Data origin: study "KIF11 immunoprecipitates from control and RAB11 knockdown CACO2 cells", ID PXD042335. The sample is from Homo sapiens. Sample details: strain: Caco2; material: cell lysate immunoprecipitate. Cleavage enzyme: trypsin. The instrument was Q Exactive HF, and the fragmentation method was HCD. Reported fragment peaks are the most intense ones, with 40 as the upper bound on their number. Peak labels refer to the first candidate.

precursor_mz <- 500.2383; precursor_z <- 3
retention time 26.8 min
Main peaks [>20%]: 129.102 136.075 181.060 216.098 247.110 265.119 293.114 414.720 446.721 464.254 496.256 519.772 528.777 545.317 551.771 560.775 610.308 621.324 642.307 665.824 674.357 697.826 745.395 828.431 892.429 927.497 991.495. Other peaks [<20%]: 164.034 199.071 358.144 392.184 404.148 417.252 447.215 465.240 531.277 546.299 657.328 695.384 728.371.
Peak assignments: 745.395: y6 | 216.098: b2 | 293.114: int(YE) | 642.307: y10++ | 610.308: y10-CH4SO++ | 496.256: y8++ | 828.431: y7-CH4SO | 464.254: y8-CH4SO++ | 892.429: y7 | 674.357: y5 | 265.119: int(YE-CO) | 545.317: y4 | 136.075: imm. Y | 446.721: y7++ | 927.497: y8-CH4SO | 560.775: y9++ | 991.495: y8 | 414.720: y7-CH4SO++ | 247.110: int(VM(ox)) | 528.777: y9-CH4SO++ | 697.826: y11-NH3++ | 129.102: y1-H2O | 551.771: y9-H2O++ | 392.184: int(YEV) | 417.252: y3 | 199.071: b2-NH3 | 728.371: y6-NH3 | 657.328: y5-NH3
Possible identities:
- SQYEVM(ox)AEQNRK, 0.99
Modified residues: oxidation on M6
Error: +3.3 ppm
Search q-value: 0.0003
Organism: Homo sapiens
Order not shown by the fragments: S1-Q2, N10-K12